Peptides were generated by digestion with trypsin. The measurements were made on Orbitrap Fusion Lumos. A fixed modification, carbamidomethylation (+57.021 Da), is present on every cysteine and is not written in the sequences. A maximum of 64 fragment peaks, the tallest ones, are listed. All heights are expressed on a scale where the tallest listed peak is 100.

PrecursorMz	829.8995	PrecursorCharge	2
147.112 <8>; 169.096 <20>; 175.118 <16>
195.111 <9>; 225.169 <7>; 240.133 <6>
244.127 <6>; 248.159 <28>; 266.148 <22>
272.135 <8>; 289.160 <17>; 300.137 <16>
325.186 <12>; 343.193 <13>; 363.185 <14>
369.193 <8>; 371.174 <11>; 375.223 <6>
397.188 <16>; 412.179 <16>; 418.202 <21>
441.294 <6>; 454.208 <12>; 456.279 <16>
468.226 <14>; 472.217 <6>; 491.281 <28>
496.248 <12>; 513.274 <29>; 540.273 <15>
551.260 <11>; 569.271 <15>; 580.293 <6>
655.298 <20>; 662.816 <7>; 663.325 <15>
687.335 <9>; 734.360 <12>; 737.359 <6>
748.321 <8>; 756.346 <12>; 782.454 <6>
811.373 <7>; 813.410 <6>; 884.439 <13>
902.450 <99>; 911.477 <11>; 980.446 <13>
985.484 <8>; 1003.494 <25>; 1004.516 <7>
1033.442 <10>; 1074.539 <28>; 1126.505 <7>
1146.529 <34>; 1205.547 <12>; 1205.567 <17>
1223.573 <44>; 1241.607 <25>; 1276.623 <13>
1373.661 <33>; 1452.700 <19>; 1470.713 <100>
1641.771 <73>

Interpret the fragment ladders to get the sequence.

The precursor ion at m/z 829.8995 carries charge 2+, so its neutral mass is 1657.784 Da.

y series, C-terminal residue first, counted from water plus a proton (19.018):
y1 147.112: +128.094 = K
y2 248.159: +101.047 = T
y3 363.185: +115.026 = D
y4 491.281: +128.096 = K
y6 663.325: +172.044 = a gap that fits D + G (order open)
y7 734.360: +71.035 = A
y9 902.450: +168.090 = a gap that fits A + P (order open)
y10 1003.494: +101.044 = T
y11 1074.539: +71.045 = A
y12 1205.567: +131.028 = M
y13 1276.623: +71.056 = A
y14 1373.661: +97.038 = P
y15 1470.713: +97.052 = P
From the end of the y ladder to the whole peptide (MH+): 188.08 = a gap that fits G + M, or S + T (order open)

Sequence with mass gaps: (188.08 Da)PPAMAT(168.090 Da)A(172.044 Da)KDTK.

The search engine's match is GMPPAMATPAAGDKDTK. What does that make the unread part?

GM accounts for the 188.08 gap (calc. 188.062).
PA accounts for the 168.090 gap (calc. 168.090).
GD accounts for the 172.044 gap (calc. 172.048).
Calculated mass 1657.780 Da; observed 1657.784 Da.

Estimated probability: 99%
What each peak is:
1470.713  y15
902.450  y9
1373.661  y14
1074.539  y11
248.159  y2
491.281  y4
1003.494  y10
266.148  int(PPA)
169.096  int(PA)
1452.700  y15-H2O
1205.567  y12
397.188  int(MPPA)
300.137  int(PAM)
412.179  int(PAAGD)
540.273  int(PAAGDK)
663.325  y6
569.271  int(PPAMAT)
468.226  int(PPAMA)
363.185  y3
884.439  y9-H2O
1276.623  y13
454.208  b5
734.360  y7
371.174  int(PAMA)
195.111  int(PP)
687.335  y14^2+
147.112  y1
748.321  b16-NH3^2+
985.484  y10-H2O
240.133  int(PAA)
244.127  int(DK)
472.217  int(PAMAT)